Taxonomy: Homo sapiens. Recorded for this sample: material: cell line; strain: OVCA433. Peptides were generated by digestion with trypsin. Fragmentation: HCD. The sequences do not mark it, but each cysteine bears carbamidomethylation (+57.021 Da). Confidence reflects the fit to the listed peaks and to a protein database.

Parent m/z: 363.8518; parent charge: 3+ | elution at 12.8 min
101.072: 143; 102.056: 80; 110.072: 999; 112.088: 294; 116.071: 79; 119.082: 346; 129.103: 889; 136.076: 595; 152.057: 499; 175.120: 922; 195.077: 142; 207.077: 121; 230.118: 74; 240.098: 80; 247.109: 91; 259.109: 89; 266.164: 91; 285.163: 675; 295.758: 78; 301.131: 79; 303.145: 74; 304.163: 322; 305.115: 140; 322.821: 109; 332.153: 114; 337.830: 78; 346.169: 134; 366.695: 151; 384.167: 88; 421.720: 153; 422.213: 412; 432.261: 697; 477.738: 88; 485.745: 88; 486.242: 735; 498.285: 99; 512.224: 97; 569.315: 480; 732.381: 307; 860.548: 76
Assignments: {"immonium Q": 101.072, "immonium E": 102.056, "immonium H": 110.072, "immonium R-17": 112.088, "immonium Y": 136.076, "y1": 175.120, "HK internal": 266.164, "y4(2+)": 285.163, "YH internal": 301.131, "y2": 304.163, "y5(2+)": 366.695, "y6-18(2+)": 421.720, "y6-17(2+)": 422.213, "y3": 432.261, "y7-18(2+)": 485.745, "y7-17(2+)": 486.242, "y4": 569.315, "y5": 732.381}
Best match: TQQYHKER
Match confidence: high
Mods: none; Molecular formula: C46H72N16O15; Calculated mass: 1088.5363 Da; Intensity explained: 67%; Bonds covered: 5 of 7; Observed mass: 1088.534 Da; Residues whose order the peaks leave open: T1-Q3